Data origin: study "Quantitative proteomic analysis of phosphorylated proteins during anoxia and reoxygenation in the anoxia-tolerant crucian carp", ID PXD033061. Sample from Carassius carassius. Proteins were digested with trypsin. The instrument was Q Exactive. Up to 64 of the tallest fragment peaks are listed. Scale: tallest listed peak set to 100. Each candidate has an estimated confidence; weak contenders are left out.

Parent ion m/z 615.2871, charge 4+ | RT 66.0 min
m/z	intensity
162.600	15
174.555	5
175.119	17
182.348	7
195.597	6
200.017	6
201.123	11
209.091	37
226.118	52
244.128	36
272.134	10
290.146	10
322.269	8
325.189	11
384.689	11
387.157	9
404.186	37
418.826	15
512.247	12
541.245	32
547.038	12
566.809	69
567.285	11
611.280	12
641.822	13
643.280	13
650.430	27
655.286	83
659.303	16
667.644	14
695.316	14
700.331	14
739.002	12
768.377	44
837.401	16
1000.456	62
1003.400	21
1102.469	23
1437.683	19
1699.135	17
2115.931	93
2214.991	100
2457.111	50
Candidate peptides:
  DKVDLEHQC[Carbamidomethyl]GYITMLNHNN[Deamidated]R, probability 0.80
  DKVDLEHQC[Carbamidomethyl]GYITMLNHN[Deamidated]NR, probability 0.20
Precursor neutral mass: 2457.119 Da
Identified fragments (top candidate): 175.119 y1; 226.118 b2-H2O; 244.128 b2; 272.134 y2-H2O; 290.146 y2; 325.189 b3-H2O; 384.689 y6++; 387.157 y3-NH3; 404.186 y3; 541.245 y4; 655.286 y5; 667.644 y16+++; 739.002 y18+++; 768.377 y6; 837.401 b7; 1000.456 y8; 2115.931 y17; 2214.991 y18